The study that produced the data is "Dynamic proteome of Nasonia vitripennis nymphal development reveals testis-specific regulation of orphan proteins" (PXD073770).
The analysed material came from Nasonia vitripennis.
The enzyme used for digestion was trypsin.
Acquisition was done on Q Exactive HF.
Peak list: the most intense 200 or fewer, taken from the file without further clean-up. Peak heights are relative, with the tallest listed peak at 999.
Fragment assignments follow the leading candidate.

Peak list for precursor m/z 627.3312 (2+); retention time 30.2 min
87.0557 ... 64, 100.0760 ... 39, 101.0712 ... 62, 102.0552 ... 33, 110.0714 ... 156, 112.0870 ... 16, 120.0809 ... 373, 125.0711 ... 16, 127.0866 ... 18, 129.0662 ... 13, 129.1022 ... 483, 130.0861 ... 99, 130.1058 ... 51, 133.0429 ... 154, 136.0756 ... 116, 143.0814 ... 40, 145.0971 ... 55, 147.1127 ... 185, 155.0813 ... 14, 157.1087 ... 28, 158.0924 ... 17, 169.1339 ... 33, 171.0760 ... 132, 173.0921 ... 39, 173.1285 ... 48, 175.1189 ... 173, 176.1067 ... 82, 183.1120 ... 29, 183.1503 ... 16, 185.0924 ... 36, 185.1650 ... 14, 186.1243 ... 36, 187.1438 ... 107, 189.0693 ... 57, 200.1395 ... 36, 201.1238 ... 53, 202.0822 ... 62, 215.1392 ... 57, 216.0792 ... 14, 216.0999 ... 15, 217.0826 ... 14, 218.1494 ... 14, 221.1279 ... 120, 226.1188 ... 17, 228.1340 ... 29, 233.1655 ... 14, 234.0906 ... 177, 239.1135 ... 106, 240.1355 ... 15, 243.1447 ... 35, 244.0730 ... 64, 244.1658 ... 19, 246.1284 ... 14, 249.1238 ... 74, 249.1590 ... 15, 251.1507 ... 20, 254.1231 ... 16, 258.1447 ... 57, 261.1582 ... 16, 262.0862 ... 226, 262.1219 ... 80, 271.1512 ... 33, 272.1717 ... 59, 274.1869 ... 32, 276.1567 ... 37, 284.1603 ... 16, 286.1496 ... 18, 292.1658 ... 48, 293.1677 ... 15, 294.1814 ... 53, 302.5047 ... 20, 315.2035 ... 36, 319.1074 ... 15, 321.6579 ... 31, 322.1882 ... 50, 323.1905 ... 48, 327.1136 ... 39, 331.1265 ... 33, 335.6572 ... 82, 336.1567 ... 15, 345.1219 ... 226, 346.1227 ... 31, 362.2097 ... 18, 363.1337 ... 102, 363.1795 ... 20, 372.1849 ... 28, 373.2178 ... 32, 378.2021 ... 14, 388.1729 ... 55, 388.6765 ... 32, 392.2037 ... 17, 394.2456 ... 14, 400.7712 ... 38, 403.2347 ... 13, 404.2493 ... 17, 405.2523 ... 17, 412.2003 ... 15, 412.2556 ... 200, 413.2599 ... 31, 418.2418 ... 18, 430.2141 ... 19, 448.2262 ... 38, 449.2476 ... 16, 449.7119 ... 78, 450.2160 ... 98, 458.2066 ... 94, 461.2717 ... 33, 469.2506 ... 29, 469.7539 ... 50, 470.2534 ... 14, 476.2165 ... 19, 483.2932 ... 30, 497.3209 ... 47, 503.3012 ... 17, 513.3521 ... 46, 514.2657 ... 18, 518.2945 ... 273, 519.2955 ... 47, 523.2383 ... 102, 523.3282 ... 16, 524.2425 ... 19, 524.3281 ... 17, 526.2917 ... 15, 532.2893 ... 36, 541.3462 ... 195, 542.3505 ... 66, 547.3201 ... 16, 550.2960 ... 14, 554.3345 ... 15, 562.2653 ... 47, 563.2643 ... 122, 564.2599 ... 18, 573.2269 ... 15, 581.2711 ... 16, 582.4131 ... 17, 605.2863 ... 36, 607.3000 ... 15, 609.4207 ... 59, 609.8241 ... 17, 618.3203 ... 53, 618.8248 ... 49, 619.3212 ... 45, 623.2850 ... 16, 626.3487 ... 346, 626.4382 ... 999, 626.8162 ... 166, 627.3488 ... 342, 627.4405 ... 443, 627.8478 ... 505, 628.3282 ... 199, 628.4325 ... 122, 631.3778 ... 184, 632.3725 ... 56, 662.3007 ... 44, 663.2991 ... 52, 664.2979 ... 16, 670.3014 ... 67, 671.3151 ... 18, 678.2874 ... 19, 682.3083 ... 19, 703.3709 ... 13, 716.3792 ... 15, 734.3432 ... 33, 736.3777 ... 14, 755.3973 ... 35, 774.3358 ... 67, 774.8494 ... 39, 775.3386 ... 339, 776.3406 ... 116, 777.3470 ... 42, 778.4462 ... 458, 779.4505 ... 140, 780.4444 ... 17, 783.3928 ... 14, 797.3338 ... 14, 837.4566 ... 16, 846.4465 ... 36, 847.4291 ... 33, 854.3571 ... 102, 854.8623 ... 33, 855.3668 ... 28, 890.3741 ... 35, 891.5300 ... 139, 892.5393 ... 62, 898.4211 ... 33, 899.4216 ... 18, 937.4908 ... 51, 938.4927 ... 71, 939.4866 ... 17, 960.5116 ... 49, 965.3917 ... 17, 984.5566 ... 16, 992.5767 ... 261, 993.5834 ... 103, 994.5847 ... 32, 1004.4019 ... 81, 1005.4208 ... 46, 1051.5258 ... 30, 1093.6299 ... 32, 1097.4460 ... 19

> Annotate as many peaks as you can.
147.1127 is y1+ +K | 276.1567 is y2+ +E | 404.2493 is y3+ +K | 461.2717 is y4+ +G | 518.2945 is y5+ +G | 631.3778 is y6+ +I | 778.4462 is y7+ +F | 891.5300 is y8+ +I | 992.5767 is y9+ +T | 1093.6299 is y10+ +T | 547.3201 is y10++ | 262.0862 is b2+ +C(cam)T | 363.1337 is b3+ +T | 476.2165 is b4+ +I | 623.2850 is b5+ +F | 736.3777 is b6+ +I | 129.1022 is y1-H2O+ | 130.0861 is y1-NH3+ | 258.1447 is y2-H2O+ | 244.0730 is b2-H2O+ | 345.1219 is b3-H2O+ | 458.2066 is b4-H2O+ | 133.0429 is a1+ | 234.0906 is a2+ | 448.2262 is a4+ | 618.3203 is p-H2O++ | 228.1340 is internal-IGG | 243.1447 is internal-GGK | 362.2097 is internal-TIF | 372.1849 is internal-GGKE | 102.0552 is E immonium | 120.0809 is F immonium | 130.1058 is y1-H2O+ 13C | 346.1227 is b3-H2O+ 13C | 519.2955 is y5+ 13C | 618.8248 is p-H2O++ 13C | 619.3212 is p-H2O++ 13C2 | 779.4505 is y7+ 13C | 892.5393 is y8+ 13C | 993.5834 is y9+ 13C | 994.5847 is y9+ 13C2

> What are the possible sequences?
C(cam)TTIFIGGKEK (99%)

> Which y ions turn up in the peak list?
y1, y2, y3, y4, y5, y6, y7, y8, y9 and y10.

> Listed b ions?
b2, b3, b4, b5 and b6.

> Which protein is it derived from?
Sodium/potassium-transporting ATPase subunit alpha (A0A7M7IQN1), residues 539 to 549; number of other genes with the same peptide: 11.